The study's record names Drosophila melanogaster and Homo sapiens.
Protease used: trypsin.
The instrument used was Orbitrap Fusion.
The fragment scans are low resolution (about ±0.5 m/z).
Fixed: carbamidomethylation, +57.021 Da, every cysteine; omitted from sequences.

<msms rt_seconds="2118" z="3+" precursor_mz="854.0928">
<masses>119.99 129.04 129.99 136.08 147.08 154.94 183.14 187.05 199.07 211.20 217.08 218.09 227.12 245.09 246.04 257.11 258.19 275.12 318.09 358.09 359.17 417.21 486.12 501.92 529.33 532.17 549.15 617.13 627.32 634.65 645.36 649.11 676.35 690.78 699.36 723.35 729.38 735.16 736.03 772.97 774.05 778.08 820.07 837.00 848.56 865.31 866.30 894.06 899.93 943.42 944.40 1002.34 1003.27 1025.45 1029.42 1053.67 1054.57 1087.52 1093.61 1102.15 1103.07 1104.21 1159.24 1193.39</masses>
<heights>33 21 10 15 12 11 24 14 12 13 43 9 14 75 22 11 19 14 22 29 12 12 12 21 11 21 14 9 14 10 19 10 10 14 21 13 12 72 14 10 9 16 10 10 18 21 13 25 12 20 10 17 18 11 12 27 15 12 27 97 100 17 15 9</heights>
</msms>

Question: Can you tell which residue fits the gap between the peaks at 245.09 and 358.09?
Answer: Observed 113.00, residue mass 113.08, matched to leucine or isoleucine (L/I).

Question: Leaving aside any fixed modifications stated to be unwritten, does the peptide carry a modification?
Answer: None.

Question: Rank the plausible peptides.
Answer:
#1 FPLPGYVDIINDITHSETCIQK | 99%

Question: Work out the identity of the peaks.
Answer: y19²⁺ = 1102.15; b2 = 245.09; y19³⁺ = 735.16; a2 = 217.08; imm F = 119.99; b3 = 358.09; y18²⁺ = 1053.67; y15²⁺ = 894.06; y1-H2O = 129.04; y7 = 865.31; y16²⁺ = 943.42; b15²⁺ = 848.56; y8 = 1002.34; imm Y = 136.08; y2 = 275.12; y12²⁺ = 723.35; y7 isotope = 866.30; y1 = 147.08; b13²⁺ = 729.38; y5 = 649.11

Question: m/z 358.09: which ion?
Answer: What appears at m/z 358.09 is b3, namely the first 3 residues (FPL), charge 1+.

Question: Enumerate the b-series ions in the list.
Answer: b2, b3, b13 and b15.

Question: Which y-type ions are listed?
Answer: y1, y2, y5, y7, y8, y12, y15, y16, y18 and y19.

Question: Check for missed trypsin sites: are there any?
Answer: No.